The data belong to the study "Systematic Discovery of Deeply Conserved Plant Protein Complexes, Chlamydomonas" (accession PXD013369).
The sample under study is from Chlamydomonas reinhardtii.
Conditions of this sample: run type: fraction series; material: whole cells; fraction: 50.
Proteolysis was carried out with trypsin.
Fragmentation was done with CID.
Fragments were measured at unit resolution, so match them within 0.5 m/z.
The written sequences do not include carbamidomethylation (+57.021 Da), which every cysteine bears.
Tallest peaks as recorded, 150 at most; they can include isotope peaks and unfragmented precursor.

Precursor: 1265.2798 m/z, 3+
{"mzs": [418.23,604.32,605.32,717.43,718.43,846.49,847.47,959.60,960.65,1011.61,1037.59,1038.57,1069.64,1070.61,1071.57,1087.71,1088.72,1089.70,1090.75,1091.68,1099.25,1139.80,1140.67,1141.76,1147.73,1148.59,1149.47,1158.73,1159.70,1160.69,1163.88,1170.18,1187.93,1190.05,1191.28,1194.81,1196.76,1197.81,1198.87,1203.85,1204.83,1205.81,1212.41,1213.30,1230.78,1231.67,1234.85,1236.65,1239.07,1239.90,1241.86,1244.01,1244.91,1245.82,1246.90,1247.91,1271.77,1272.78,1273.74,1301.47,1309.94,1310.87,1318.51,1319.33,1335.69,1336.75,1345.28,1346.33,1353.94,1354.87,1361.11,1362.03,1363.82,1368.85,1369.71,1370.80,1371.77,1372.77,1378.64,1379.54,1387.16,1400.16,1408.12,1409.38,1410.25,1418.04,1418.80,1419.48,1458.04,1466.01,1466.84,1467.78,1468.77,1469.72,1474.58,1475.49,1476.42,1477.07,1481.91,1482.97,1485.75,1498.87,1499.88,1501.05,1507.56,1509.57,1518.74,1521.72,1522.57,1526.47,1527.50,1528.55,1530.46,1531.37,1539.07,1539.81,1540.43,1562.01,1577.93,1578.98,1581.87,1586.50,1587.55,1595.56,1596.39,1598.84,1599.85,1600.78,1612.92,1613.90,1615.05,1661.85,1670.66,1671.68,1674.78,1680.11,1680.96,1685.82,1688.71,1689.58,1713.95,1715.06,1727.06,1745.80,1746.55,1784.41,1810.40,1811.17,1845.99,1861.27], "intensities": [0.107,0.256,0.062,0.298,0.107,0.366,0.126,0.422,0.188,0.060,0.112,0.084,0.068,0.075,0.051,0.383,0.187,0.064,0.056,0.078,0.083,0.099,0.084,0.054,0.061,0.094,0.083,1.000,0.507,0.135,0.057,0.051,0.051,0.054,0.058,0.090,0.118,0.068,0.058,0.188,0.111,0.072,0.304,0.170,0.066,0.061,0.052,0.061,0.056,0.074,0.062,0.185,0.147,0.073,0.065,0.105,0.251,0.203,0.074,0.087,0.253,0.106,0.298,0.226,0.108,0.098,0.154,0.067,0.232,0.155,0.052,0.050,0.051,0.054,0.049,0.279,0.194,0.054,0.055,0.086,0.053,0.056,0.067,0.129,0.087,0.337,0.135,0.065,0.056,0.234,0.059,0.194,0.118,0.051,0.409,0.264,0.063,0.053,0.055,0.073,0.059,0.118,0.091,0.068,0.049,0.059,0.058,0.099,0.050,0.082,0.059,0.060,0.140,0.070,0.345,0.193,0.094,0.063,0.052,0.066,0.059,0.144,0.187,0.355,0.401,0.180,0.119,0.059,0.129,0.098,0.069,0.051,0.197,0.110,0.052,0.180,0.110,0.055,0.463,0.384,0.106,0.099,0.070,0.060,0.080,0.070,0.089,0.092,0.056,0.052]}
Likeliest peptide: LLN[Deamidated]LGCATGHPSFVMSCSFTNQVIAQLELWNER
How sure: 0.50
Alternatives: LLNLGCATGHPSFVMSCSFTN[Deamidated]QVIAQLELWNER (confidence 0.20)
These differ only in where the modification sits.
Neutral mass: 3792.818 Da
Marked peaks for the leading candidate: {"1158.73": "y9", "1159.70": "y9 M+1", "1688.71": "b30^2", "959.60": "y7", "1474.58": "b27^2", "1087.71": "y8", "846.49": "y6", "1595.56": "b29^2", "1539.07": "b28^2", "1418.04": "b26^2", "717.43": "y5", "1370.80": "y11", "604.32": "y4", "1271.77": "y10", "1466.01": "b27-H2O^2", "1272.78": "y10 M+1", "1670.66": "y29^2", "1371.77": "y11 M+1", "960.65": "y7 M+1", "1088.72": "y8 M+1", "1680.11": "b30-H2O^2", "1345.28": "b25-H2O^2", "1530.46": "b28-H2O^2", "1409.38": "b26-H2O^2", "1612.92": "y13", "847.47": "y6 M+1", "1498.87": "y12", "718.43": "y5 M+1", "418.23": "y3", "1713.95": "y14", "1139.80": "b21-H2O^2", "1715.06": "y14 M+1", "1613.90": "y13 M+1", "1148.59": "b21^2", "1499.88": "y12 M+1", "1810.40": "b32^2", "1526.47": "y26^2", "1091.68": "b20^2", "1070.61": "y8-NH3", "1784.41": "y31^2", "1727.06": "y30^2", "1069.64": "y8-H2O", "1562.01": "y27^2", "605.32": "y4 M+1", "1581.87": "b15-H2O", "1163.88": "y19^2", "1071.57": "y8-NH3 M+1"}